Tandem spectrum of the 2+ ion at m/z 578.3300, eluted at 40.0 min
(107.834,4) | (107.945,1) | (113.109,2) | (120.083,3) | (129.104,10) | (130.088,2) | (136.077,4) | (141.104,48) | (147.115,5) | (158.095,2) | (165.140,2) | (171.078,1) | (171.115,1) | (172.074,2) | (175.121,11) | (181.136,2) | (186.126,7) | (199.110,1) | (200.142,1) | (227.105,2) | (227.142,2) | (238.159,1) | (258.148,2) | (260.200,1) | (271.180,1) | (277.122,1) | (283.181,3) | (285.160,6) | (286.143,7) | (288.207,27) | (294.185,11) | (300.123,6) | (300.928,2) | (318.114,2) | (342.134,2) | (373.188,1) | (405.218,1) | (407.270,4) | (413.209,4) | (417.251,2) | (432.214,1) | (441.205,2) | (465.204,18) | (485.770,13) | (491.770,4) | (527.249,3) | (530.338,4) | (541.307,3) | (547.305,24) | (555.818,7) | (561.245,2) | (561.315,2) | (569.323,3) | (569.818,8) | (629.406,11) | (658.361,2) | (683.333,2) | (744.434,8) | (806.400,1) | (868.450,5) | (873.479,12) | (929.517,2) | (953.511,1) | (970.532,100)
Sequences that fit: {"K(cam)PEDVLEIR": 0.60, "(cam)-KPEDVLEIR": 0.30}
Positional isomers that this scan does not fully resolve.
Protein: Pyruvate kinase (pyk, A0AB35G0F5)
Protein positions: 197-205
Species: Leuconostoc gelidum
Precursor neutral mass: 1154.645 Da
Annotation (first sequence):
| m/z | ion |
|---|---|
| 175.121 | y1 |
| 288.207 | y2 |
| 417.251 | y3 |
| 530.338 | y4 |
| 629.406 | y5 |
| 744.434 | y6 |
| 873.479 | y7 |
| 970.532 | y8 |
| 485.770 | y8++ |
| 283.181 | b2 |
| 527.249 | b4 |
| 868.450 | b7 |
| 158.095 | y1-NH3 |
| 271.180 | y2-NH3 |
| 953.511 | y8-NH3 |
| 569.323 | precursor-H2O++ |
| 569.818 | precursor-NH3++ |
| 199.110 | internal PE-CO |
| 227.105 | internal PE |
| 342.134 | internal PED |
| 441.205 | internal PEDV |
| 683.333 | internal PEDVLE |

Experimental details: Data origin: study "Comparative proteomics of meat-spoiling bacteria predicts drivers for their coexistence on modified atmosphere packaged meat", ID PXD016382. Sample details: material: bacterial cells; medium: meat simulation medium; time: exponential growth phase. Peptides were generated by digestion with trypsin. The spectra come from Q Exactive HF-X, and fragmentation was by HCD.